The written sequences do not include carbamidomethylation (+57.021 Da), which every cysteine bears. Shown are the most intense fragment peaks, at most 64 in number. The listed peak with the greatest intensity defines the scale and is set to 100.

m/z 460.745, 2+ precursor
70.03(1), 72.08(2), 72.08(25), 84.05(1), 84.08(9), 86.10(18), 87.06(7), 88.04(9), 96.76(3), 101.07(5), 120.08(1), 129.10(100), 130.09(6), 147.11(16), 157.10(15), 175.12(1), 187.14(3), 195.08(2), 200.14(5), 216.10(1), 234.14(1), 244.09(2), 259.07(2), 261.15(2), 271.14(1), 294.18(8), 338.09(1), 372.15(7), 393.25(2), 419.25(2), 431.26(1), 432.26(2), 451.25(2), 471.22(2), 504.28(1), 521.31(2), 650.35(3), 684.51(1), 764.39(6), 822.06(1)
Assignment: GVNEQVFK, 99%
Modified residues: none | Formula: C41H65N11O13 | Cleavages seen: 6 of 7 | Measured neutral mass: 919.475 Da
Fragment matches:
ion	m/z
V immonium	72.08
E-H2O immonium	84.05
K-NH3 immonium	84.08
N immonium	87.06
Q immonium	101.07
F immonium	120.08
a2	129.10
y1-NH3	130.09
y1	147.11
b2	157.10
internal NE-CO	216.10
internal NE	244.09
y4++	261.15
b3	271.14
y2	294.18
internal NEQ	372.15
y3	393.25
internal VNEQ	471.22
y4-NH3	504.28
y4	521.31
y5	650.35
y6	764.39

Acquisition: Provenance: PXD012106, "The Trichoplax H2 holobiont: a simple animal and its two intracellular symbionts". The biological source of the sample is Trichoplax sp. H2. Protein cleavage by trypsin. Acquired on Q Exactive with HCD.